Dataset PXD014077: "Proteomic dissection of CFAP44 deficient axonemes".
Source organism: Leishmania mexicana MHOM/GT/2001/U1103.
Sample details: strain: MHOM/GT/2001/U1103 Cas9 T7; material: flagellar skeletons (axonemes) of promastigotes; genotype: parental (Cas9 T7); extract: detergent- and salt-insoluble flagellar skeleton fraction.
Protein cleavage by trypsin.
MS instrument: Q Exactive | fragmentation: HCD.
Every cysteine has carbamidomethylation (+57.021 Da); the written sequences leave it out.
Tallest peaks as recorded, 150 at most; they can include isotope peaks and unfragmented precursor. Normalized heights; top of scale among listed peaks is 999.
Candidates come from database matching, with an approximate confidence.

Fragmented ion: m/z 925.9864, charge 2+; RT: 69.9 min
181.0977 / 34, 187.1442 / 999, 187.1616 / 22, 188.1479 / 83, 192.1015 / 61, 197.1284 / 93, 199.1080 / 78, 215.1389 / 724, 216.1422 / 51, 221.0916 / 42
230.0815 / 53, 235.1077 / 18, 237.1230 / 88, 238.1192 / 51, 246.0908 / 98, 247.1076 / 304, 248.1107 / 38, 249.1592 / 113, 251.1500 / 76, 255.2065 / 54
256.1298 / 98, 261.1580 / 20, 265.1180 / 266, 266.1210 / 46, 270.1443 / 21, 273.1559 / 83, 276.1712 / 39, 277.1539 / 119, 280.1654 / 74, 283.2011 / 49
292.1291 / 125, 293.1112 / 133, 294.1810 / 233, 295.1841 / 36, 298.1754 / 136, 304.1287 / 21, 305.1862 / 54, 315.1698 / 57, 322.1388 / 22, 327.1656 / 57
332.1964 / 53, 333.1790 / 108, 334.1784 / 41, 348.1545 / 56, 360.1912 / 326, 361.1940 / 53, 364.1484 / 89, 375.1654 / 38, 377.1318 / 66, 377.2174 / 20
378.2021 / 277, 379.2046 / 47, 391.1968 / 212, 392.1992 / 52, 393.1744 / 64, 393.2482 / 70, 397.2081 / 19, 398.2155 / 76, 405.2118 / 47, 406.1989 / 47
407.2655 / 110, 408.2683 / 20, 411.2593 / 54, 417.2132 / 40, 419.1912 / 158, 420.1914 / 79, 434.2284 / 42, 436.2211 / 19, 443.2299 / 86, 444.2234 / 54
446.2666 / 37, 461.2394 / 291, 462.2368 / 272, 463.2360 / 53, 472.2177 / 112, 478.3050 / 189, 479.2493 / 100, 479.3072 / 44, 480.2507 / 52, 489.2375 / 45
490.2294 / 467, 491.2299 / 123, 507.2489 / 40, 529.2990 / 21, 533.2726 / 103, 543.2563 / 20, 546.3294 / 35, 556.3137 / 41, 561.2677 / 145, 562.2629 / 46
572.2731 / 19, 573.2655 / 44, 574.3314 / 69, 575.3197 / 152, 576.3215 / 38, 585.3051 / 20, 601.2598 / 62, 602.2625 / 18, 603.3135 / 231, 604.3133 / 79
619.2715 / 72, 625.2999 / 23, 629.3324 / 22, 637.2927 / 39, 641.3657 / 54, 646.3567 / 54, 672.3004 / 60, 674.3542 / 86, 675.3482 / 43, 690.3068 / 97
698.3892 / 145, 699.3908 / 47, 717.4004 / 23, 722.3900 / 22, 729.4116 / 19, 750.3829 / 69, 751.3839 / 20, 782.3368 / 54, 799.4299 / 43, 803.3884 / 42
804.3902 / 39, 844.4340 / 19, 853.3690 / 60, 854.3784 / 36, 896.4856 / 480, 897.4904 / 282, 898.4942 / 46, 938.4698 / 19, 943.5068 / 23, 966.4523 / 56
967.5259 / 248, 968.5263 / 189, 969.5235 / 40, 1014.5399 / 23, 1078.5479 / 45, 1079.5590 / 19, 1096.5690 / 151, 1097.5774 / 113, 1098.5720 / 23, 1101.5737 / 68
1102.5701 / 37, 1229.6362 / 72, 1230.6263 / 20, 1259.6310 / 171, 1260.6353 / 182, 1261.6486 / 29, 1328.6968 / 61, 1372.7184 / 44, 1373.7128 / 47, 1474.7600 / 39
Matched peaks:
294.1810 → y2 +FK
407.2655 → y3 +I
478.3050 → y4 +A
641.3657 → y5 +Y
698.3892 → y6 +G
799.4299 → y7 +T
896.4856 → y8 +P
967.5259 → y9 +A
1096.5690 → y10 +E
1259.6310 → y11 +Y
1372.7184 → y12 +L
215.1389 → b2 +TL
378.2021 → b3 +Y
479.2493 → b4 +T
276.1712 → y2-H2O
277.1539 → y2-NH3
1078.5479 → y10-H2O
197.1284 → b2-H2O
360.1912 → b3-H2O
461.2394 → b4-H2O
187.1442 → a2
181.0977 → int. PT-H2O
199.1080 → int. PT
221.0916 → int. GY
235.1077 → int. YA
237.1230 → int. YT-CO
238.1192 → int. PTG-H2O
247.1076 → int. YT-H2O
256.1298 → int. PTG
261.1580 → int. IF
265.1180 → int. YT
270.1443 → int. APT
292.1291 → int. GYA
293.1112 → int. YE
304.1287 → int. TGY-H2O
322.1388 → int. TGY
327.1656 → int. APTG
332.1964 → int. AIF
364.1484 → int. YEA
393.1744 → int. TGYA
405.2118 → int. GYAI
406.1989 → int. LYE
419.1912 → int. PTGY
490.2294 → int. PTGYA
507.2489 → int. TLYE
603.3135 → int. PTGYAI
188.1479 → a2 iso1
216.1422 → b2 iso1
248.1107 → int. YT-H2O iso1
266.1210 → int. YT iso1
295.1841 → y2 iso1
361.1940 → b3-H2O iso1
379.2046 → b3 iso1
408.2683 → y3 iso1
420.1914 → int. PTGY iso1
479.3072 → y4 iso1
480.2507 → b4 iso1
491.2299 → int. PTGYA iso1
604.3133 → int. PTGYAI iso1
699.3908 → y6 iso1
897.4904 → y8 iso1
898.4942 → y8 iso2
968.5263 → y9 iso1
969.5235 → y9 iso2
1079.5590 → y10-H2O iso1
1097.5774 → y10 iso1
1098.5720 → y10 iso2
1260.6353 → y11 iso1
1261.6486 → y11 iso2
1373.7128 → y12 iso1
Best candidate: TLYTLYEAPTGYAIFK
P(correct): 99%
Alternative assignments: none
Mods: none
Chemical formula: C90H131N17O25
Theoretical neutral mass: 1849.9502 Da
Precursor mass error: +4.3 ppm
Backbone bonds with an ion: 13 of 15
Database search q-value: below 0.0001
Precursor neutral mass: 1849.958 Da